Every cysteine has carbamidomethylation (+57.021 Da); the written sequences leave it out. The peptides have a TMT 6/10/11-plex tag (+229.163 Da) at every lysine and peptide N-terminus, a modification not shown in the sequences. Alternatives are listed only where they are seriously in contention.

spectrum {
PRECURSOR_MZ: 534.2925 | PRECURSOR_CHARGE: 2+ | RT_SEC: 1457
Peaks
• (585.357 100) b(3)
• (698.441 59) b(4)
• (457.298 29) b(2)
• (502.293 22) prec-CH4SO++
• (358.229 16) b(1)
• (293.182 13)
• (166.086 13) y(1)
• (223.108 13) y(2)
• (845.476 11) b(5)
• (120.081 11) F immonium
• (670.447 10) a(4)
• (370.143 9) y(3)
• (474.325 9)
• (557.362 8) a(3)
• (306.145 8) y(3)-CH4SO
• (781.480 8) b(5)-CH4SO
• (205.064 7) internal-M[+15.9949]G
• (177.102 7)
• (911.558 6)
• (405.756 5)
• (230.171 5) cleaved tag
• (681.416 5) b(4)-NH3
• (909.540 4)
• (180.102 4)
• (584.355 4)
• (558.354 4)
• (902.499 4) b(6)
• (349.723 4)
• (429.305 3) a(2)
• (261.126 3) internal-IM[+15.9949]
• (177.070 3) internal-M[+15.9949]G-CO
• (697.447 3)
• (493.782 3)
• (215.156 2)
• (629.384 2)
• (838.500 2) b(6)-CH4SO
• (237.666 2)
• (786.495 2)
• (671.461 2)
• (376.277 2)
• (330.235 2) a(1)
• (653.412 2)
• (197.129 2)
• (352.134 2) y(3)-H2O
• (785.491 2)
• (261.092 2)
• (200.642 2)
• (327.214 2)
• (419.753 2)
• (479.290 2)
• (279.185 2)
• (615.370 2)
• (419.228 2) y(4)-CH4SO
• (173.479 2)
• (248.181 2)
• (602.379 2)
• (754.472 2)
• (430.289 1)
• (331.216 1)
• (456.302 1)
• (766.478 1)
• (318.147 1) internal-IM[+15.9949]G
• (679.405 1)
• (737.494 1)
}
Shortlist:
* QVQIM[+15.9949]GF (prob. 0.99)
Modifications: oxidation on M5 | Observed mass: 1066.570 Da | Stretches of unproven order: none

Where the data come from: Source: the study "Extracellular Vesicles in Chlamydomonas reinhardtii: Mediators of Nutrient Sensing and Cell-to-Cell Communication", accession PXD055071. The sample was obtained from Chlamydomonas reinhardtii. Conditions of this sample: material: extracellular vesicles from culture medium. Protease for the digest: trypsin. MS instrument: Orbitrap Fusion | fragmentation: HCD.